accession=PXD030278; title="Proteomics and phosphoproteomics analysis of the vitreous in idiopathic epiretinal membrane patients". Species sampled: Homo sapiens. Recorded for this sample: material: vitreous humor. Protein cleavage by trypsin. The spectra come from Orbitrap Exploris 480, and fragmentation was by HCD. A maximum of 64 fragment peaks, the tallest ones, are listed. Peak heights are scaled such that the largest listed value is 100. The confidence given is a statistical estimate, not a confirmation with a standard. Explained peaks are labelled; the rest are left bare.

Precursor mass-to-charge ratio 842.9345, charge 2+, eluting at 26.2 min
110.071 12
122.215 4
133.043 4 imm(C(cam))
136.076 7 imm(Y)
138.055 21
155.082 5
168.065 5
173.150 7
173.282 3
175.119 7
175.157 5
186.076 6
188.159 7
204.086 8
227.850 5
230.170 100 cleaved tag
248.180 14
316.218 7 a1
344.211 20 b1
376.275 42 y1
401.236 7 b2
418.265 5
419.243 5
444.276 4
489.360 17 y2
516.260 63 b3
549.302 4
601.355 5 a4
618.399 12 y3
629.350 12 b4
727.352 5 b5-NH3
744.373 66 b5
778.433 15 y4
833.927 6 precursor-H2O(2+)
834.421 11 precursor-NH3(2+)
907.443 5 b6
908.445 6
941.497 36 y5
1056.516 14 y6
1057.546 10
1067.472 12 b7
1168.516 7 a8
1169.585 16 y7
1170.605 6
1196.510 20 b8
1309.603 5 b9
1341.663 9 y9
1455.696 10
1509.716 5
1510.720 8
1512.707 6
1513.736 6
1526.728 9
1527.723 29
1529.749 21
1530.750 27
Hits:
  [+229.1629]-NGDIDYC[+57.0215]ELK[+229.1629] (0.99)
Modified residues: a TMT 6/10/11-plex tag on the N-terminus, carbamidomethylation on C7 and a TMT 6/10/11-plex tag on K10
Formula: C67[13C]8H119N15[15N]2O24S
Monoisotopic mass: 1683.8544 Da
Matched intensity: 66%
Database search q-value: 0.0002
Precursor neutral mass: 1683.854 Da
Residues whose order the peaks leave open: none